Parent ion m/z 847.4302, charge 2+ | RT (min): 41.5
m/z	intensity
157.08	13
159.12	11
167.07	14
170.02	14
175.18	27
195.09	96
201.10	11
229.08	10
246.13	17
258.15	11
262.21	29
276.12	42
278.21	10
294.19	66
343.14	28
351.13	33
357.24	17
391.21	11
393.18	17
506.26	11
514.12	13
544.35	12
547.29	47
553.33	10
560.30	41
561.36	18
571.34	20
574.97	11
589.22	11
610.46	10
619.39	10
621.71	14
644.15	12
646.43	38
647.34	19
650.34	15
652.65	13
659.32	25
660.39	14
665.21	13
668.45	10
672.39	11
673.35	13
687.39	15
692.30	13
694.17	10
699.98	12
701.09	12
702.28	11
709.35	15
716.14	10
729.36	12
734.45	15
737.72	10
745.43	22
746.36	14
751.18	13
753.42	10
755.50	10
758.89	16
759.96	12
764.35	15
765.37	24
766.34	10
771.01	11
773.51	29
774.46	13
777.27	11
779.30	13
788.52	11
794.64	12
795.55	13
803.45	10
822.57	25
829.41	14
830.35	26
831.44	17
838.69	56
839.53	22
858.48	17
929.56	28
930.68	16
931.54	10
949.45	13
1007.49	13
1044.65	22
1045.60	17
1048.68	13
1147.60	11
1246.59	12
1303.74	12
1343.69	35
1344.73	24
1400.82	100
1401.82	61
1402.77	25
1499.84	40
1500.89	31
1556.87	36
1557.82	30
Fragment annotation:
| m/z | ion |
|---|---|
| 175.18 | y1 +R |
| 262.21 | y2 +S |
| 391.21 | y3 +E |
| 547.29 | y5 +GV |
| 646.43 | y6 +V |
| 745.43 | y7 +V |
| 858.48 | y8 +L |
| 929.56 | y9 +A |
| 1044.65 | y10 +D |
| 1246.59 | y12 +SD |
| 1343.69 | y13 +P |
| 672.39 | y13^2 |
| 1400.82 | y14 +G |
| 701.09 | y14^2 |
| 1499.84 | y15 +V |
| 1556.87 | y16 +G |
| 195.09 | b2 +HG |
| 294.19 | b3 +V |
| 351.13 | b4 +G |
| 650.34 | b7 +PSD |
| 765.37 | b8 +D |
| 949.45 | b10 +AL |
| 1048.68 | b11 +V |
| 1147.60 | b12 +V |
| 1303.74 | b14 +GV |
| 276.12 | b3-18 |
| 167.07 | a2 |
| 838.69 | prec-18^2 |
| 647.34 | y6 iso1 |
| 766.34 | b8 iso1 |
| 930.68 | y9 iso1 |
| 1045.60 | y10 iso1 |
| 1344.73 | y13 iso1 |
| 1401.82 | y14 iso1 |
| 1500.89 | y15 iso1 |
| 1557.82 | y16 iso1 |
Likeliest peptide: HGVGPSDDALVVGVESR [99%]
Precursor mass error: +1.6 ppm; Share of listed intensity explained: 54%; Bond coverage: 14 of 16; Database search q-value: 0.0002; From protein: Uncharacterized protein (Tb10.26.0440, Q389J4); Position in protein: 394-410; Organism: Trypanosoma brucei; Observed mass: 1692.846 Da

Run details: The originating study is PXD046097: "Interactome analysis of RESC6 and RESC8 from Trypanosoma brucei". The sample material stems from Trypanosoma brucei. The sample: strain: procyclic form 29-13; material: mitochondrial extract; extract: streptavidin pulldown of biotinylated proteins; genotype: RESC6-TurboID, RESC14 RNAi. Protein cleavage by trypsin. Spectra were recorded on Orbitrap Fusion Lumos using HCD fragmentation. The fragment scans are low resolution (about ±0.5 m/z).